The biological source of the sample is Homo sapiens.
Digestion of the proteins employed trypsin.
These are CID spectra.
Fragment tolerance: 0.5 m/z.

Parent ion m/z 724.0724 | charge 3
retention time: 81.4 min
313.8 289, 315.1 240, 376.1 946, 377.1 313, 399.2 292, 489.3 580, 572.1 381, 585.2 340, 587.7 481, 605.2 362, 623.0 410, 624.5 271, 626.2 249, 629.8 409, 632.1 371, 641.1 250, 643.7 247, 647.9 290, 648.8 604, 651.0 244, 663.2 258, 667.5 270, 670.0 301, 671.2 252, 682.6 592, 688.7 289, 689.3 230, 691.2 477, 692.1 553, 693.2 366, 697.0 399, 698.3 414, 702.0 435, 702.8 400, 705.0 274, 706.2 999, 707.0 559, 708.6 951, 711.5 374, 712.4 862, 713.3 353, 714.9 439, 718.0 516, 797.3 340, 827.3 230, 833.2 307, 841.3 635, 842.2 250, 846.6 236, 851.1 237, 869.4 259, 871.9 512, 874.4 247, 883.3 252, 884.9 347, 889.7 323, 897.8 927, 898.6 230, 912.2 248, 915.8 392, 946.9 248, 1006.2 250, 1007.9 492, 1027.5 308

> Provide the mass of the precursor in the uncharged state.
Neutral mass = 3 × (m/z − 1.00728) = 2169.195 Da.

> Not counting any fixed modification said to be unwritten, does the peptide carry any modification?
Yes, namely a TMT 6/10/11-plex tag on the N-terminus and a TMT 6/10/11-plex tag on K15.

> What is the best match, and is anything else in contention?
[TMT6plex]-EIILVDDASTEEHLK[TMT6plex]
How sure: high, 99%

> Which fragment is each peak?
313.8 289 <y3++>, 315.1 240 <n/a>, 376.1 946 <y1+>, 377.1 313 <y1+ M+1>, 399.2 292 <n/a>, 489.3 580 <y2+>, 572.1 381 <y8++>, 585.2 340 <b3+>, 587.7 481 <n/a>, 605.2 362 <n/a>, 623.0 410 <n/a>, 624.5 271 <n/a>, 626.2 249 <y3+>, 629.8 409 <y9++>, 632.1 371 <n/a>, 641.1 250 <n/a>, 643.7 247 <b10++>, 647.9 290 <n/a>, 648.8 604 <n/a>, 651.0 244 <n/a>, 663.2 258 <n/a>, 667.5 270 <n/a>, 670.0 301 <n/a>, 671.2 252 <n/a>, 682.6 592 <n/a>, 688.7 289 <n/a>, 689.3 230 <n/a>, 691.2 477 <n/a>, 692.1 553 <n/a>, 693.2 366 <n/a>, 697.0 399 <n/a>, 698.3 414 <b4+>, 702.0 435 <n/a>, 702.8 400 <n/a>, 705.0 274 <n/a>, 706.2 999 <n/a>, 707.0 559 <n/a>, 708.6 951 <b11++>, 711.5 374 <n/a>, 712.4 862 <n/a>, 713.3 353 <n/a>, 714.9 439 <n/a>, 718.0 516 <p-H2O+++>, 797.3 340 <b5+>, 827.3 230 <n/a>, 833.2 307 <n/a>, 841.3 635 <b13++>, 842.2 250 <n/a>, 846.6 236 <n/a>, 851.1 237 <n/a>, 869.4 259 <n/a>, 871.9 512 <n/a>, 874.4 247 <n/a>, 883.3 252 <n/a>, 884.9 347 <n/a>, 889.7 323 <n/a>, 897.8 927 <b14++>, 898.6 230 <n/a>, 912.2 248 <n/a>, 915.8 392 <n/a>, 946.9 248 <n/a>, 1006.2 250 <n/a>, 1007.9 492 <n/a>, 1027.5 308 <b7+>

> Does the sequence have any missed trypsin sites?
None were missed.

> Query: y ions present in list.
y1, y2, y3, y8 and y9.